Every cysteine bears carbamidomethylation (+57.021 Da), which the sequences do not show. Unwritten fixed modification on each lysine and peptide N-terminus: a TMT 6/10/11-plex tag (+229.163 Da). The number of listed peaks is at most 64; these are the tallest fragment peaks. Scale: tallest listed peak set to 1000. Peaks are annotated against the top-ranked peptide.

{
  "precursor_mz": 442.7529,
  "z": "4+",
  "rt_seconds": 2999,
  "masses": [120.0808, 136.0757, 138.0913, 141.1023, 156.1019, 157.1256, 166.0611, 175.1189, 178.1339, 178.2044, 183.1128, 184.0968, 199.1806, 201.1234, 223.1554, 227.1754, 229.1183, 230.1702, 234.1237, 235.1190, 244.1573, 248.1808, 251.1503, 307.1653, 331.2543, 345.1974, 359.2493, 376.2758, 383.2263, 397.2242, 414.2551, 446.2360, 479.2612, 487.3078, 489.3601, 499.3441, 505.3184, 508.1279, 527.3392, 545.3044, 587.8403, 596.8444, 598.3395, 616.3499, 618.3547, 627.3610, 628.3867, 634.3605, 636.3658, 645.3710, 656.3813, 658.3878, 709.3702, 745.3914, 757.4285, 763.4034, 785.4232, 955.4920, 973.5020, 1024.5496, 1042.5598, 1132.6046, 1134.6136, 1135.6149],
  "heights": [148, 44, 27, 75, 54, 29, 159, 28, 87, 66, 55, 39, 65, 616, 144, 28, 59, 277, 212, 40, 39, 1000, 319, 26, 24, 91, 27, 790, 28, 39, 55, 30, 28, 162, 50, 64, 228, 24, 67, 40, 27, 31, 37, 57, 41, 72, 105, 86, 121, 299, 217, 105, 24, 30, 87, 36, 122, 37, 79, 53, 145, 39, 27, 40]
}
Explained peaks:
m/z 376.28: y1
m/z 505.32: y2
m/z 634.36: y3
m/z 763.40: y4
m/z 345.20: b1
m/z 359.25: y1-NH3
m/z 487.31: y2-H2O
m/z 244.16: y2-H2O++
m/z 616.35: y3-H2O
m/z 745.39: y4-H2O
m/z 1042.56: y7-H2O
m/z 230.17: whole tag
Possible sequences:
* DLLHPSLEEEK, high, 99%
Mods: only the fixed ones
Molecular formula: C73[13C]8H132N16[15N]2O25
Precursor error: +0.3 ppm
Matched intensity: 27%
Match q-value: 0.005

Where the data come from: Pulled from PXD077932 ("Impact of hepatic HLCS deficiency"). Sample organism: Mus musculus. Sample conditions: run type: fraction series; material: liver; genotype: Hlcs floxed; time: 24 h fasted; tmt mix: eGFP-injected control and iCre-injected Hlcs liver knockout; fraction: 16. The protease here was trypsin. Spectra from Orbitrap Fusion Lumos, fragmentation method HCD.